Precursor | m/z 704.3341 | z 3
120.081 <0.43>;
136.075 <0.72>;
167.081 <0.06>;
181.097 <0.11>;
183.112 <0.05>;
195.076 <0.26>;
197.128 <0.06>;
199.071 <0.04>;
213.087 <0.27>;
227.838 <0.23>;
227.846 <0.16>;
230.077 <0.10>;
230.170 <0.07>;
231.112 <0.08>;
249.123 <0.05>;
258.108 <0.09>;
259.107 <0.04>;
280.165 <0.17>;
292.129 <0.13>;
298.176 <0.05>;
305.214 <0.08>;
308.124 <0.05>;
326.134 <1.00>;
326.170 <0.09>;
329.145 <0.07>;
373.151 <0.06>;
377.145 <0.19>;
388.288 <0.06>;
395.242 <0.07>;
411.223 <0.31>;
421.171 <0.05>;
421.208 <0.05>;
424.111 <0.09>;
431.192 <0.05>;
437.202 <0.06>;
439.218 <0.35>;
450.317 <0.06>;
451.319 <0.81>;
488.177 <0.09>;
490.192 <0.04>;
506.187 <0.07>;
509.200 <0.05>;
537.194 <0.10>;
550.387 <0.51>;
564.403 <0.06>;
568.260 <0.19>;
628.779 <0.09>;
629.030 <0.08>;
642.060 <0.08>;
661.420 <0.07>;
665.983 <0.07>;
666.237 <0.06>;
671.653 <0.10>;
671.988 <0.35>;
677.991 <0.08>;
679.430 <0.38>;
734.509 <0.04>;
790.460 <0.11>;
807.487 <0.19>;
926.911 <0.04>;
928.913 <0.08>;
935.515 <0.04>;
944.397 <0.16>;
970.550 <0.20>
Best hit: (ac)-AET(ph)LEFNDVYQEVK(tmtpro), probability 99%
PTMs: acetylation on the N-terminus, phosphorylation on T3 and a TMTpro tag on K14 | Theoretical neutral mass: 2109.9832 Da | Share of listed intensity explained: 62% | Bonds covered: 8 of 13 | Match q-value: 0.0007 | Protein match: FACT complex subunit SSRP1 (SSRP1, Q08945) | Location: 2-15 | Order not fixed by the main ion series: A1-T3, F6-V9
Peak annotations:
120.081 <0.43> <imm. F>;
136.075 <0.72> <imm. Y>;
167.081 <0.06> <n/a>;
181.097 <0.11> <n/a>;
183.112 <0.05> <n/a>;
195.076 <0.26> <n/a>;
197.128 <0.06> <n/a>;
199.071 <0.04> <n/a>;
213.087 <0.27> <n/a>;
227.838 <0.23> <n/a>;
227.846 <0.16> <n/a>;
230.077 <0.10> <int ND>;
230.170 <0.07> <n/a>;
231.112 <0.08> <n/a>;
249.123 <0.05> <n/a>;
258.108 <0.09> <int QE>;
259.107 <0.04> <n/a>;
280.165 <0.17> <n/a>;
292.129 <0.13> <int YQ>;
298.176 <0.05> <n/a>;
305.214 <0.08> <cleaved tag>;
308.124 <0.05> <n/a>;
326.134 <1.00> <b3-H3PO4>;
326.170 <0.09> <n/a>;
329.145 <0.07> <int NDV>;
373.151 <0.06> <n/a>;
377.145 <0.19> <int FND>;
388.288 <0.06> <n/a>;
395.242 <0.07> <y4-H2O 2+>;
411.223 <0.31> <n/a>;
421.171 <0.05> <int YQE>;
421.208 <0.05> <n/a>;
424.111 <0.09> <b3>;
431.192 <0.05> <n/a>;
437.202 <0.06> <n/a>;
439.218 <0.35> <b4-H3PO4>;
450.317 <0.06> <n/a>;
451.319 <0.81> <y1>;
488.177 <0.09> <n/a>;
490.192 <0.04> <n/a>;
506.187 <0.07> <int EFND>;
509.200 <0.05> <a4>;
537.194 <0.10> <b4>;
550.387 <0.51> <y2>;
564.403 <0.06> <n/a>;
568.260 <0.19> <b5-H3PO4>;
628.779 <0.09> <n/a>;
629.030 <0.08> <n/a>;
642.060 <0.08> <n/a>;
661.420 <0.07> <y3-H2O>;
665.983 <0.07> <n/a>;
666.237 <0.06> <b5>;
671.653 <0.10> <n/a>;
671.988 <0.35> <n/a>;
677.991 <0.08> <n/a>;
679.430 <0.38> <y3>;
734.509 <0.04> <n/a>;
790.460 <0.11> <y4-NH3>;
807.487 <0.19> <y4>;
926.911 <0.04> <n/a>;
928.913 <0.08> <n/a>;
935.515 <0.04> <n/a>;
944.397 <0.16> <b8-H3PO4>;
970.550 <0.20> <y5>

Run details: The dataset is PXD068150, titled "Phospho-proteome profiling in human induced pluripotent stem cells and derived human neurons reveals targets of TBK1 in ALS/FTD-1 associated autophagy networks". organism=Homo sapiens. Recorded for this sample: method: TMTpro 18-plex, Orbitrap HCD MS2. Proteins were cut into peptides with trypsin. Tandem mass spectra were obtained by HCD.